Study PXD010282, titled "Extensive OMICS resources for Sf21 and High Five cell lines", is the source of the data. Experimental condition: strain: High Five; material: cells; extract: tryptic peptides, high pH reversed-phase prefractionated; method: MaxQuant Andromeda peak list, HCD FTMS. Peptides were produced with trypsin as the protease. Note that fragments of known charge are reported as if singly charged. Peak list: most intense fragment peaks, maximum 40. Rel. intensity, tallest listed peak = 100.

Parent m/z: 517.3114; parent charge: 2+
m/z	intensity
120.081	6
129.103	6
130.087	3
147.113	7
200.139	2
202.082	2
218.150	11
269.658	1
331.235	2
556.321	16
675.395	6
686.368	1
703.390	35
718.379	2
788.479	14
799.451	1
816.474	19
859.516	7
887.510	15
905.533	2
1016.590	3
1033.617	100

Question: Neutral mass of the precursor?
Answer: First m/z − 1.00728, then × 2: 1032.608 Da.

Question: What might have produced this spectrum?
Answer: RLASQFIAK
How sure: firm

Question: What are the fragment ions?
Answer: p at 1033.617, b6 at 703.390, b7 at 816.474, b5 at 556.321, b8 at 887.510, a7 at 788.479, y2 at 218.150, y1 at 147.113, a8 at 859.516, imm(F) at 120.081, a6 at 675.395, y1-H2O at 129.103, y1-NH3 at 130.087, y2-H2O at 200.139, y3 at 331.235, b5-H2O(2+) at 269.658, b6-NH3 at 686.368, b7-NH3 at 799.451

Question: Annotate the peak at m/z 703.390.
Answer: The annotation at m/z 703.390 is b6, which stands for the first 6 residues (RLASQF), charge 1+.

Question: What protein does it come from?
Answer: SFRICE_029007 (SFRICE_029007, A0A2H1X5T0, Spodoptera frugiperda), residues 45 to 53 (not unique: other genes encoding it, 2).

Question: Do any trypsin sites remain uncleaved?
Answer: 1, C-terminal to R1.